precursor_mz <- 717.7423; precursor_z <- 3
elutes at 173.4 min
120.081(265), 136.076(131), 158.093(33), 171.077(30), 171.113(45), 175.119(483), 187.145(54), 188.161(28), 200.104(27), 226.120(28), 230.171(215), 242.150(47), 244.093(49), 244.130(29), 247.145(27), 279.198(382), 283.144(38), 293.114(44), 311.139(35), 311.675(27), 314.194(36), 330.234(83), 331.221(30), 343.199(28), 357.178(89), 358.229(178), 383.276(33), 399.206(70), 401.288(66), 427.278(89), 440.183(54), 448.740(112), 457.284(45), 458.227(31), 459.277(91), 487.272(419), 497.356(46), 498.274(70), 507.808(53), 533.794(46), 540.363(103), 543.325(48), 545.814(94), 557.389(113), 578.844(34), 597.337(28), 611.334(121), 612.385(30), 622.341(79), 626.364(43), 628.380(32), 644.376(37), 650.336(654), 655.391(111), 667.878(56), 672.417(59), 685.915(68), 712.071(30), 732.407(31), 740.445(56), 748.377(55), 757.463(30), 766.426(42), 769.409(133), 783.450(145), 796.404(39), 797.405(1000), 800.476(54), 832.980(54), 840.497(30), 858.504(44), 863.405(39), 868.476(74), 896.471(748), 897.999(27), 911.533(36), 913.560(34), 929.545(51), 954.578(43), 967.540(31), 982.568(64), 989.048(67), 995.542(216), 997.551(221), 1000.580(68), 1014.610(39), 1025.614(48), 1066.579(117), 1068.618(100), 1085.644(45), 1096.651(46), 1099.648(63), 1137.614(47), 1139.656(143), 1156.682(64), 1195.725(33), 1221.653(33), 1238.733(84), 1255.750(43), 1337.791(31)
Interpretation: (+229.16)-QEYFVVAATLQDIIRR
Est. probability: 99%
Monoisotopic mass: 2150.2051 Da; Precursor mass error: -0.0 ppm; Bonds covered: 14 of 15; Measured neutral mass: 2150.205 Da
Labelled peaks:
- y1, 175.12
- y2, 331.22
- y4, 557.39
- y4(2+), 279.20
- y5, 672.42
- y6, 800.48
- y7, 913.56
- y7(2+), 457.28
- y8, 1014.61
- y8(2+), 507.81
- y9, 1085.64
- y9(2+), 543.33
- y10, 1156.68
- y10(2+), 578.84
- y11, 1255.75
- y11(2+), 628.38
- y14(2+), 832.98
- b1, 358.23
- b2, 487.27
- b3, 650.34
- b4, 797.41
- b5, 896.47
- b6, 995.54
- b7, 1066.58
- b8, 1137.61
- b15(2+), 989.05
- y1-17, 158.09
- y2-17, 314.19
- y3-17, 427.28
- y4-17, 540.36
- y5-17, 655.39
- y6-17, 783.45
- y9-17, 1068.62
- y10-17, 1139.66
- y11-17, 1238.73
- y12-17, 1337.79
- a1, 330.23
- a2, 459.28
- a3, 622.34
- a4, 769.41
- a5, 868.48
- precursor-17(3+), 712.07
- int VA, 171.11
- int AAT-18, 226.12
- int LQ, 242.15
- int QD, 244.09
- int AAT, 244.13
- int FV, 247.15
- int YF-28, 283.14
- int EY, 293.11
- int YF, 311.14
- int TLQ, 343.20
- int LQD, 357.18
- int IIR, 383.28
- int EYF, 440.18
- int TLQD, 458.23
- imm(F), 120.08
- imm(Y), 136.08
- tag ion, 230.17

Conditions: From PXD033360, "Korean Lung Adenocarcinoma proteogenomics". Source species: Homo sapiens. Sample conditions: material: lung tissue; clinical group: never-smoker lung adenocarcinoma without EGFR or ALK alteration; extract: tryptic peptides, high-pH reversed-phase fraction, global proteome; fraction: 20. Proteins were subjected to digestion with trypsin. Run on Q Exactive, fragmented with HCD.